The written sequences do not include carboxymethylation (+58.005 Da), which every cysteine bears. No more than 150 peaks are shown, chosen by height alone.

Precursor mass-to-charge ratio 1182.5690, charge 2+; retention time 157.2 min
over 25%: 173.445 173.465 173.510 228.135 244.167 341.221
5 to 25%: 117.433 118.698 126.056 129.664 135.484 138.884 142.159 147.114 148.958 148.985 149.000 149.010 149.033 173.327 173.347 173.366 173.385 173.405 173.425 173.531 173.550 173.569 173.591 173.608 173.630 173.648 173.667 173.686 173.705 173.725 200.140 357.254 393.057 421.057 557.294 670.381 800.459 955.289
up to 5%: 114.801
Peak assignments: 147.114 (y1), 244.167 (y2), 357.254 (y3), 800.459 (y7), 228.135 (b2), 341.221 (b3), 557.294 (b5), 670.381 (b6), 200.140 (a2)
Sequence: NLITDICTEQCTLSDQLLPK 90%
Mods: only the fixed ones
Precursor mass error: -0.1 ppm
Matched intensity: 25%
Backbone bonds with an ion: 8 of 19
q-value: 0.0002
Protein: Nck-associated protein 1 (NCKAP1, Q9Y2A7)
Position in protein: 612-631
Observed mass: 2363.123 Da

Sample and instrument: Sample: Homo sapiens. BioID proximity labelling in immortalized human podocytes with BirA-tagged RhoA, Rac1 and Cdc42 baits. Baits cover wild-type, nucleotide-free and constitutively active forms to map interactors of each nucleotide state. The sample: material: immortalized podocytes, streptavidin pulldown; treatment: BioID bait Rac1; genotype: wild type. Proteolysis was carried out with trypsin. Instrument | Orbitrap Fusion.